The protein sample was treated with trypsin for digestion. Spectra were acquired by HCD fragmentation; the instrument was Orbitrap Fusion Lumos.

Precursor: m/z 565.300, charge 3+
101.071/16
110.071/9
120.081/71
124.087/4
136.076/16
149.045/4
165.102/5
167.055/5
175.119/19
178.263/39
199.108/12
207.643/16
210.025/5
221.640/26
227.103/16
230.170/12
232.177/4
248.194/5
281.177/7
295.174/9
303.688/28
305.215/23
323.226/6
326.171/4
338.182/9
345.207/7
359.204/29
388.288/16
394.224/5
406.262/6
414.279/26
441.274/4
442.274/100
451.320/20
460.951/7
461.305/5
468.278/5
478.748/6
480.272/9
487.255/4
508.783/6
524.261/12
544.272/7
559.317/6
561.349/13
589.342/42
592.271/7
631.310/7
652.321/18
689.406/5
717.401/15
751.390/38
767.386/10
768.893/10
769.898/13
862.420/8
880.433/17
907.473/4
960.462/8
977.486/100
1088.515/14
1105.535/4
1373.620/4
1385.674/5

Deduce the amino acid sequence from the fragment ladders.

With a charge of 3+, the precursor at m/z 565.300 amounts to 1692.878 Da as a neutral molecule.

y ions in order from the C-terminus, measured from water plus a proton (19.018):
y1 175.119: +156.101 = R
y2 338.182: +163.063 = Y
y3 524.261: +186.079 = W
y4 652.321: +128.060 = Q
y5 751.390: +99.069 = V
y6 880.433: +129.043 = E
y7 977.486: +97.053 = P
y8 1105.535: +128.049 = Q
Delta mass, final y ion to intact peptide (MH+): 588.35 = possibly F + H, or Q + R, after taking off the terminal +304.21

b series from the N-terminal end, starting value H+ (1.007):
b1 442.274: +441.267 = H with the terminal +304.21
b2 589.342: +147.068 = F
b3 717.401: +128.059 = Q

Peptide: (tmtpro)-HFQPEVQWYR | calculated mass: 1692.870 Da.

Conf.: 0.99
Labelled peaks:
101.071  immonium Q
110.071  immonium H
120.081  immonium F
136.076  immonium Y
175.119  y1
199.108  int PE-CO
221.640  b1(2+)
227.103  int PE
295.174  b2(2+)
305.215  tag ion
326.171  int PEV
338.182  y2
359.204  b3(2+)
414.279  a1
442.274  b1
524.261  y3
544.272  y8-H2O(2+)
561.349  a2
589.342  b2
652.321  y4
689.406  a3
717.401  b3
751.390  y5
862.420  y6-H2O
880.433  y6
960.462  y7-NH3
977.486  y7
1088.515  y8-NH3
1105.535  y8